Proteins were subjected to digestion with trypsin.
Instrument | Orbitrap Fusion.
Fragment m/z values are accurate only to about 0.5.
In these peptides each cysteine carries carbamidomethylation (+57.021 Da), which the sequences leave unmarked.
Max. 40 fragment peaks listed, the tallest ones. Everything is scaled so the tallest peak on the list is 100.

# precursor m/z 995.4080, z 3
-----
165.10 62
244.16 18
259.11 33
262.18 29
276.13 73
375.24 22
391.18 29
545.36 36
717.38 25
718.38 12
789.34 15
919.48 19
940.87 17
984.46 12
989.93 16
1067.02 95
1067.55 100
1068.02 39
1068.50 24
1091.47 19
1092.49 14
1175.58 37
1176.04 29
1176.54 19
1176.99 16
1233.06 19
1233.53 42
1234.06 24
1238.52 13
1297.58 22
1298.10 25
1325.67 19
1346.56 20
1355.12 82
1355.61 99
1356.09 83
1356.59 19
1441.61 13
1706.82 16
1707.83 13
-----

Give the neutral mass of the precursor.
First m/z − 1.00728, then × 3: 2983.202 Da.

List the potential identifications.
FQDEDGCPDTIEHDSFGDSDGDGIIDK
Confidence: very strong, 99%
Alternative assignments: none found

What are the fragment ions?
y2-H2O 244.16, b2-NH3 259.11, y2 262.18, b2 276.13, y3 375.24, b3 391.18, y5 545.36, y7 717.38, y7+i 718.38, y15²⁺ 789.34, y9 919.48, y20²⁺ 1067.02, y11 1091.47, y11+i 1092.49, y22²⁺ 1175.58, y23²⁺ 1233.06, y12 1238.52, y24²⁺ 1297.58, y13 1325.67, y25²⁺ 1355.12, y16 1706.82, y16+i 1707.83

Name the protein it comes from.
Thrombospondin type 3 repeat (Nmar_1526, A9A4W8), residues 464 to 490.

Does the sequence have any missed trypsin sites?
No missed cleavages.

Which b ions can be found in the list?
b2 and b3.

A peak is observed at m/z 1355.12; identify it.
The peak at m/z 1355.12 is assigned to y25²⁺, which represents the last 25 residues (DEDGCPDTIEHDSFGDSDGDGIIDK), charge 2+.